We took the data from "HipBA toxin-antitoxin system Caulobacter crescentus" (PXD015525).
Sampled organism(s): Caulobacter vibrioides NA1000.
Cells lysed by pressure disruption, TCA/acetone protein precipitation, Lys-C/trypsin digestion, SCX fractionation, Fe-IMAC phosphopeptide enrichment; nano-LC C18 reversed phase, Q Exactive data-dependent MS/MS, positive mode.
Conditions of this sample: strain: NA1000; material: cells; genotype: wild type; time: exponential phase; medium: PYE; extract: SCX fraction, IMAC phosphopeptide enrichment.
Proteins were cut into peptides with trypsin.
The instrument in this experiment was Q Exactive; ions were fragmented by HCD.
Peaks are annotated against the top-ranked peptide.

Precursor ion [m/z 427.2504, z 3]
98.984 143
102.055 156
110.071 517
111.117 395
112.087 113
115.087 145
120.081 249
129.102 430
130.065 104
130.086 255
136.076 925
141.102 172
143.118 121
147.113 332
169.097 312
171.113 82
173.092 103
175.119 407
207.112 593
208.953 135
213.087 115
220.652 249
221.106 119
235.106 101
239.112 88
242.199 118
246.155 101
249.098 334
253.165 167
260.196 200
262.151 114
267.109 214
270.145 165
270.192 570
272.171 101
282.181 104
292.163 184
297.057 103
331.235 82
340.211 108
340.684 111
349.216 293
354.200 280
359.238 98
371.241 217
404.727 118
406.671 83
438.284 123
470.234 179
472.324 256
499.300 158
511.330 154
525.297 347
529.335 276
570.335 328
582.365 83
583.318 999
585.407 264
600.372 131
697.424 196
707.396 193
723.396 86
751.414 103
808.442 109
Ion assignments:
112.087 immonium R-NH3
129.102 y1-H2O
130.086 y1-NH3
147.113 y1
242.199 a2
253.165 b2-NH3
260.196 y2
270.145 internal-PAT
270.192 b2
282.181 internal-PAL
292.163 b5++
331.235 y3
340.211 y7-H2O++
349.216 y7++
371.241 b3
470.234 internal-RTPD
511.330 y5-H2O
529.335 y5
582.365 y6-H2O
583.318 b5
600.372 y6
697.424 y7
751.414 b7
Best hit: IRTPDPATPALK
Reliability: almost certain
Other possibilities: none in contention
Mass error: -0.2 ppm
Intensity explained: 38%
Cleavages seen: 8 of 11
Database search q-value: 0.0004
Protein's organism: Caulobacter vibrioides
Residues the ladder does not order: I1-R2, P4-D5, T8-P9